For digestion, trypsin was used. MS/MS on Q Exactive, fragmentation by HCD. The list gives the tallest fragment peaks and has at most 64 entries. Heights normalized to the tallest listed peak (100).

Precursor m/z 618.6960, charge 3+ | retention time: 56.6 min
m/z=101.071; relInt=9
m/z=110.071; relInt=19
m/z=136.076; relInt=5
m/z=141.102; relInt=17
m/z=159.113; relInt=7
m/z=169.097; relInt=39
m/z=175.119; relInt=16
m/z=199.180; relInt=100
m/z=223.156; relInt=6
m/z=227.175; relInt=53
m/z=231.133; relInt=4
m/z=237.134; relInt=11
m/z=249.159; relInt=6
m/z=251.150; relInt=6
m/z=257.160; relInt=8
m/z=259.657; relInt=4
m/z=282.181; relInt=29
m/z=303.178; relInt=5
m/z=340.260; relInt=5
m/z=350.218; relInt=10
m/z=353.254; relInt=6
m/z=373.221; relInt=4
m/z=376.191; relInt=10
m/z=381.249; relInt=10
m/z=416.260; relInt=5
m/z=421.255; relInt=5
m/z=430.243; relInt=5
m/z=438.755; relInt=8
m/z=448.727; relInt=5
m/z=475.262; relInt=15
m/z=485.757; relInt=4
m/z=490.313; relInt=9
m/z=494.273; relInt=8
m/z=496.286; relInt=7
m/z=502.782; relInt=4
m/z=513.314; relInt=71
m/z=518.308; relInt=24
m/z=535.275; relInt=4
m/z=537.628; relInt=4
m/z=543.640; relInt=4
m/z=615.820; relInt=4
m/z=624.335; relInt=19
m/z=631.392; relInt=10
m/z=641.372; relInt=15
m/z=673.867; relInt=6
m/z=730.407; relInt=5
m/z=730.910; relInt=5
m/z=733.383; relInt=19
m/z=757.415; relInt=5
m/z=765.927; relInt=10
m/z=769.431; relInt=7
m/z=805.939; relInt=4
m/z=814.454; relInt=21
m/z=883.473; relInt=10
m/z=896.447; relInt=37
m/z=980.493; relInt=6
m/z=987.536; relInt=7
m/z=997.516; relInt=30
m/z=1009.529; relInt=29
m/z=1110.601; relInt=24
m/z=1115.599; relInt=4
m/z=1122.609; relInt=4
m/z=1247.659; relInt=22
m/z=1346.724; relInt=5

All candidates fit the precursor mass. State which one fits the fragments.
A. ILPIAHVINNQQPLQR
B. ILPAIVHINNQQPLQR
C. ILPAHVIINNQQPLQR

Final answer: B, ILPAIVHINNQQPLQR.

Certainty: 99%
Labelled peaks:
Q immonium 101.071
H immonium 110.071
int. PA-CO 141.102
int. PA 169.097
y1 175.119
a2 199.180
int. HI-CO 223.156
b2 227.175
int. VH 237.134
int. HI 251.150
y4++ 257.160
int. LPA 282.181
y2 303.178
int. IVH 350.218
int. PAIV 381.249
y3 416.260
int. AIVH 421.255
y4-NH3 496.286
y4 513.314
int. PAIVH 518.308
y10-NH3++ 615.820
y10++ 624.335
int. PAIVHI 631.392
y5 641.372
y11++ 673.867
y12++ 730.407
y12++ 13C 730.910
y13-NH3++ 757.415
y13++ 765.927
y6 769.431
y14-NH3++ 805.939
y14++ 814.454
y7 883.473
y8-NH3 980.493
y8 997.516
y9 1110.601
y10 1247.659
y11 1346.724